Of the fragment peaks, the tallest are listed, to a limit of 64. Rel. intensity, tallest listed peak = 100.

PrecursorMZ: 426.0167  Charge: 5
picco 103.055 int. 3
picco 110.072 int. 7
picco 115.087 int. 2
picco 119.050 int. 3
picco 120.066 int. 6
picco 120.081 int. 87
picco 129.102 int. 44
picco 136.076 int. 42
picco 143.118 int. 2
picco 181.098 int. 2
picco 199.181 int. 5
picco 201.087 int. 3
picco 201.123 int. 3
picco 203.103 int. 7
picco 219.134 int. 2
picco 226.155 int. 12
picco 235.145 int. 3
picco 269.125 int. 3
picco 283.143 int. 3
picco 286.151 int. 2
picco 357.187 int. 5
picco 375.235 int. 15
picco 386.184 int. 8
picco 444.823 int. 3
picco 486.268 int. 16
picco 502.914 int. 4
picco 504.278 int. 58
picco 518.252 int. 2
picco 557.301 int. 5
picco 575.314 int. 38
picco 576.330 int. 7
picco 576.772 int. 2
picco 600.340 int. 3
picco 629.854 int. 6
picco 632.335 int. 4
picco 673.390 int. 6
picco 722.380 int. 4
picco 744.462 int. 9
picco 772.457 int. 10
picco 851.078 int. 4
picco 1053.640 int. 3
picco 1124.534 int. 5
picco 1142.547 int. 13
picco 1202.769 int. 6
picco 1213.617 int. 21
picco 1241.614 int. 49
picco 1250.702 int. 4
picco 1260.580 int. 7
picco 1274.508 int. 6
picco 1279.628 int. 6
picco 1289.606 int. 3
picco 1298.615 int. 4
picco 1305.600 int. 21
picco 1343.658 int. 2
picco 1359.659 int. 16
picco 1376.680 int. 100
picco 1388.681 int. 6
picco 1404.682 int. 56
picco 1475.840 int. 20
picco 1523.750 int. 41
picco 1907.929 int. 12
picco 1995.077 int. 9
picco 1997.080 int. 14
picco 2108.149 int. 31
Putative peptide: PKC(cam)PKC(cam)NKEVYFAERVT - 90% / KPC(cam)PKC(cam)NKEVYFAERVT - 10%
These differ by one swap of neighbours.
Mods: carbamidomethylation on C3 and carbamidomethylation on C6 | Formula: C93H148N26O27S2 | Calculated mass: 2125.0449 Da | Mass error: +1.1 ppm | Matched intensity: 62% | Bonds covered: 10 of 16 | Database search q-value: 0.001 | From protein: Cysteine-rich protein 1 (CRIP1, P50238) | Protein positions: 2-18 | Observed mass: 2125.047 Da | Residues the ladder does not order: P1-K2, P4-E9
Fragment matches (first sequence): 120.07 y1+ | 120.08 imm. F | 136.08 imm. Y | 201.09 internal AE | 201.12 y2-H2O+ | 219.13 y2+ | 226.16 b2+ | 286.15 internal ER | 357.19 internal AER | 375.24 y3+ | 386.18 b3+ | 486.27 y4-H2O+ | 504.28 y4+ | 557.30 y5-H2O+ | 575.31 y5+ | 722.38 y6+ | 1124.53 b9-H2O+ | 1142.55 b9+ | 1213.62 a10+ | 1241.61 b10+ | 1376.68 a11+ | 1404.68 b11+ | 1907.93 b15+

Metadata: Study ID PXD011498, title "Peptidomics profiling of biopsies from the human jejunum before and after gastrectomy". The sample was taken from Homo sapiens. Biopsies were homogenised in 6 M guanidine HCl, proteins were precipitated with 80% acetonitrile, and peptides were cleaned by HLB micro-elution SPE, then reduced and alkylated. Nano/normal-flow LC-MS/MS ran on a Q Exactive Plus with data-dependent acquisition; peptides were identified in Peaks. Sample details: material: jejunum biopsy tissue; extract: peptides, guanidine HCl homogenate, acetonitrile precipitation, HLB solid phase extraction, reduced and alkylated. The spectra come from peptides that were not subjected to protease digestion.